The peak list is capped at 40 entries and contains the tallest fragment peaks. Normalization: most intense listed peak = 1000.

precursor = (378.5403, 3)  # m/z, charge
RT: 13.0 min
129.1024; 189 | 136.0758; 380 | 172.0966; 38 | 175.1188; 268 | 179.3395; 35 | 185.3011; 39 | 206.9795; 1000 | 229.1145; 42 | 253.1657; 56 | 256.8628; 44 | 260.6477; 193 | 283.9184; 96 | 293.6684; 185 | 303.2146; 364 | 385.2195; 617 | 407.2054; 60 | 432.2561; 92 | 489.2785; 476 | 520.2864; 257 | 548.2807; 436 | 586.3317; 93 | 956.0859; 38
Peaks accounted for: y1 +R at 175.1188 | y2 +K at 303.2146 | y3 +E at 432.2561 | y4 +G at 489.2785 | y5 +P at 586.3317 | y5²⁺ at 293.6684 | b3 +IRD at 385.2195 | b4 +Y at 548.2807 | b2-NH3 at 253.1657 | a4 at 520.2864 | Imm-Y at 136.0758
Suggested sequence: IRDYPGEKR
Confidence: very strong
Modifications: none
Formula: C49H80N16O15
Theoretical neutral mass: 1132.5989 Da
Cleavages seen: 6 of 8
Source protein: NADP-dependent glyceraldehyde-3-phosphate dehydrogenase (PFDSM3638_03760, A0A5C0XP32)
Organism: Pyrococcus furiosus
Measured neutral mass: 1132.599 Da

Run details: Sample from Pyrococcus furiosus. Experimental condition: material: His-tag affinity eluate from cell lysate; genotype: His-tagged rpoD (RNA polymerase subunit D); treatment: pulldown bait: His-tagged RNA polymerase; time: 12 hours growth; medium: half-strength SME with yeast extract, peptone, pyruvate; setting: 95 °C, anaerobic. Digest: trypsin. The data come from Q Exactive HF.